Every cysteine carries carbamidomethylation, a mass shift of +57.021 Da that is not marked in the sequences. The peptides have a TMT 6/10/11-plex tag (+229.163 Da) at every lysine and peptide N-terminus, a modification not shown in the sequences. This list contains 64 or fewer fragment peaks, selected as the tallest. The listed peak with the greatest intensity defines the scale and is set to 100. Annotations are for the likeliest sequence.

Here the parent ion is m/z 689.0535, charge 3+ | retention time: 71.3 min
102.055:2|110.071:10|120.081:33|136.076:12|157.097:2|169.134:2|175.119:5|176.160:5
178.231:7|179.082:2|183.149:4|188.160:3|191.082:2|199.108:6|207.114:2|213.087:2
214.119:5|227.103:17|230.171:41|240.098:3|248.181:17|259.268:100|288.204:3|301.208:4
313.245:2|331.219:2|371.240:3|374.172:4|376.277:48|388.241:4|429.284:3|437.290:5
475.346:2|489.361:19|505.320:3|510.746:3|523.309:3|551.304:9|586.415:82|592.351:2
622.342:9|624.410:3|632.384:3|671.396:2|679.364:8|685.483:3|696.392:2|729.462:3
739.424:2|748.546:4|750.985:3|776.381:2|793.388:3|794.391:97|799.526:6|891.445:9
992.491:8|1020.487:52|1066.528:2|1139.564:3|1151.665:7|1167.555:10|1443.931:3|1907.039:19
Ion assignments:
376.277  y(1) +K
489.361  y(2) +L
586.415  y(3) +P
685.483  y(4) +V
799.526  y(5) +N
301.208  b(1) +A
388.241  b(2) +S
551.304  b(3) +Y
622.342  b(4) +A
679.364  b(5) +G
794.391  b(6) +D
891.445  b(7) +P
1020.487  b(8) +E
1167.555  b(9) +F
776.381  b(6)-H2O
523.309  a(3)
992.491  a(8)
1139.564  a(9)
199.108  internal PE-CO
213.087  internal DP
214.119  internal VN
227.103  internal PE
374.172  internal PEF
102.055  E immonium
120.081  F immonium
136.076  Y immonium
230.171  whole tag
Proposed sequence: ASYAGDPEFVNVPLK [0.99]
Modifications: only the fixed ones
Elemental formula: C90[13C]8H151N19[15N]2O27
Monoisotopic mass: 2064.1297 Da
Error: +4.3 ppm
Intensity explained: 67%
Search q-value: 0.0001

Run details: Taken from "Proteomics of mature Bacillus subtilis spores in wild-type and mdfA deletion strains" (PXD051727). The sample material stems from Bacillus subtilis PY79. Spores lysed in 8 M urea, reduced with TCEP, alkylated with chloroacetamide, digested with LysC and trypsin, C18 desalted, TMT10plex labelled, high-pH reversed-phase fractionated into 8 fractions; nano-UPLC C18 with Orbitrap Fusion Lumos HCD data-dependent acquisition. Conditions of this sample: strain: PY79; material: mature spores; extract: high pH reversed-phase peptide fraction; fraction: 4. The proteins had been digested by trypsin.